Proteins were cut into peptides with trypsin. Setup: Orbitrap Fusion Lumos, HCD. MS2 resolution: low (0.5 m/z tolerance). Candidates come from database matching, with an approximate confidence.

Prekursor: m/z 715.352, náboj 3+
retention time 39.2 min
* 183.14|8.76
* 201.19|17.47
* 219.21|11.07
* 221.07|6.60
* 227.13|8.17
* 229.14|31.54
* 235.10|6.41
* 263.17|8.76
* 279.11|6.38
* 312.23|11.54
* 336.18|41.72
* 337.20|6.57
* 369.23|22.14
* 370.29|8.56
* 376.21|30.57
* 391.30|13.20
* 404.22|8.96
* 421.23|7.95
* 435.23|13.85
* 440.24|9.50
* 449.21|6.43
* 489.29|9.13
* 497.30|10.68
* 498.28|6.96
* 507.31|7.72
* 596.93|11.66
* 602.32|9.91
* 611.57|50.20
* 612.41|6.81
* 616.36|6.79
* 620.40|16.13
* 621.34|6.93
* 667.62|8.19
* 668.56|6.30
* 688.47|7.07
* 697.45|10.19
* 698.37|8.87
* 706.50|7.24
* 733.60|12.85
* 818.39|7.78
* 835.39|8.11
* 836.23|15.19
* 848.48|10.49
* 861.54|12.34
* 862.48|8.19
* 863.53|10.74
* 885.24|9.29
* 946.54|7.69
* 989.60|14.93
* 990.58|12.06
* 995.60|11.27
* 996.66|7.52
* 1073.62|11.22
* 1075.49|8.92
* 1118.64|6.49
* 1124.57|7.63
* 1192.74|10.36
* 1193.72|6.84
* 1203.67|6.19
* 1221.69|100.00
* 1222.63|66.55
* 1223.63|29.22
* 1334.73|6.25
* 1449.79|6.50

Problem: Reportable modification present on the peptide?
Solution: No, nothing to report.

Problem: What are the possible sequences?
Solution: IDFVGYDIPEFDITDKEK (prob. 99%)

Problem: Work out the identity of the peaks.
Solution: 404.22 [y3], 620.40 [y5], 733.60 [y6], 848.48 [y7], 995.60 [y8], 1124.57 [y9], 1221.69 [y10], 611.57 [y10++], 1334.73 [y11], 1449.79 [y12], 835.39 [y14++], 885.24 [y15++], 229.14 [b2], 376.21 [b3], 706.50 [b12++], 1203.67 [y10-H2O], 697.45 [b12-H2O++], 201.19 [a2], 602.32 [y10-H2O++ or y5-H2O], 621.34 [y5 isotope], 996.66 [y8 isotope], 1222.63 [y10 isotope]

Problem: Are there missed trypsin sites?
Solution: The peptide has 1, after K16.

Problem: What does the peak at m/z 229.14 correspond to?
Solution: It is b2 at m/z 229.14: the first 2 residues (ID), charge 1+.